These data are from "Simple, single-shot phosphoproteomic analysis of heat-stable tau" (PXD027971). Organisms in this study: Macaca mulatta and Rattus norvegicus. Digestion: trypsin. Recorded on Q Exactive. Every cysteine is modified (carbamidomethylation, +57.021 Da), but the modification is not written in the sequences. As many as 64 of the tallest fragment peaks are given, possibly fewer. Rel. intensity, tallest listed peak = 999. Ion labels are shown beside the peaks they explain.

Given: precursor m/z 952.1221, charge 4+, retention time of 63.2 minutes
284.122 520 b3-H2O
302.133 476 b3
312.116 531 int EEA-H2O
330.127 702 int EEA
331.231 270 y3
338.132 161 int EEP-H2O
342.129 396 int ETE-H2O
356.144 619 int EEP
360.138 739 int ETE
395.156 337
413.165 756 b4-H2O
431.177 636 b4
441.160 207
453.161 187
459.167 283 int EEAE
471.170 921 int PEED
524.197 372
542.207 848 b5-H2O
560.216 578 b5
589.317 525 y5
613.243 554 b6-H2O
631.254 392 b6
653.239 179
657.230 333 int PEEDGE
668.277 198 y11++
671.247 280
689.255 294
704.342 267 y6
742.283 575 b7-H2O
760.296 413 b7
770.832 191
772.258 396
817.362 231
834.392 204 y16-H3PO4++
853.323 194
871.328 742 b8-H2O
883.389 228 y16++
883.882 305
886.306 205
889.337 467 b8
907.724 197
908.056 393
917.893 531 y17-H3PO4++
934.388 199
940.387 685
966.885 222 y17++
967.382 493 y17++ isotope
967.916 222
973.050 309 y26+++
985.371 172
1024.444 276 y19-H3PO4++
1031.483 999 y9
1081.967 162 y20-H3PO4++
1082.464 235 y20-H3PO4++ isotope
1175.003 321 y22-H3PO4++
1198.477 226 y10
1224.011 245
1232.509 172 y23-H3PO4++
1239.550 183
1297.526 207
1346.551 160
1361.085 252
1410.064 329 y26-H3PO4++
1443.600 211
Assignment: AETEEAEEPEEDGEDNVS(ph)GSASKHS(ph)PTEDEEIAK (0.90)
Modified residues: phosphorylation on S18 and phosphorylation on S25 | Formula: C146H227N39O76P2 | Calculated mass: 3804.4572 Da | Error: +0.5 ppm | Protein's organism: Rattus norvegicus | Order not fixed by the main ion series: A1-T3, P9-V17, G19-K23, P26-E28, I32-K34